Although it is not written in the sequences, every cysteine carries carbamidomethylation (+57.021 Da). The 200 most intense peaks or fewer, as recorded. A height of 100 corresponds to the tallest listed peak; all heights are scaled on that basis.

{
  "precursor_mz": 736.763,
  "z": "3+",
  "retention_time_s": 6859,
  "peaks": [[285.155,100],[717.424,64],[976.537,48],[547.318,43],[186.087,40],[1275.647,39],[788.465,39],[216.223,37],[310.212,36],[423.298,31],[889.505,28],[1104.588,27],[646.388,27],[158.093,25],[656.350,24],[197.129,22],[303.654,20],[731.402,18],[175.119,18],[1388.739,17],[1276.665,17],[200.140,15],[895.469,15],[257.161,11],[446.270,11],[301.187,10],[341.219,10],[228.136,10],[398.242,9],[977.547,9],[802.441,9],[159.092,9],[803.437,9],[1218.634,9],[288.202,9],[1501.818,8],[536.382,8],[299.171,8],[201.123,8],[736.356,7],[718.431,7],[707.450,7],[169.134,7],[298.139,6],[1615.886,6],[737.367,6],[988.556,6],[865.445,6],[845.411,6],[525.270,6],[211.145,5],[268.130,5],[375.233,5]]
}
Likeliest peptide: NAVLPVLLLGNGASTAAVTASIR, almost certain, 99%
PTMs: none | Molecular formula: C97H170N28O30 | Calculated monoisotopic mass: 2207.2638 Da | Cleavages seen: 18 of 22 | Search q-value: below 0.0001 | Species: Streptococcus mutans | Precursor neutral mass: 2207.267 Da | Order taken from the database: N1-A2, P5-L7, G12-A13
Ion assignments:
ion	m/z
y(1)	175.12
y(2)	288.20
y(3)	375.23
y(4)	446.27
y(5)	547.32
y(6)	646.39
y(7)	717.42
y(8)	788.47
y(9)	889.51
y(10)	976.54
y(12)	1104.59
y(13)	1218.63
y(14)	1275.65
y(15)	1388.74
y(16)	1501.82
b(2)	186.09
b(3)	285.16
b(4)	398.24
b(7)	707.45
b(3)-NH3	268.13
a(2)	158.09
a(3)	257.16
int(PV-CO)	169.13
int(PV)	197.13
int(VT)	201.12
int(LP)	211.15
int(VLP)	310.21
int(LPVL)	423.30
int(PVLLL)	536.38
y(7) isotope	718.43
y(10) isotope	977.55

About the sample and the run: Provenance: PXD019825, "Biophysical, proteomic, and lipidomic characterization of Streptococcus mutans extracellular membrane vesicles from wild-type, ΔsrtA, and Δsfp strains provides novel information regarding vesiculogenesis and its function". Material from Streptococcus mutans serotype C was analysed. The sample: material: cytoplasmic membrane; medium: Terleckyj defined medium; genotype: wild type. The digestion used trypsin. Instrument | Q Exactive HF.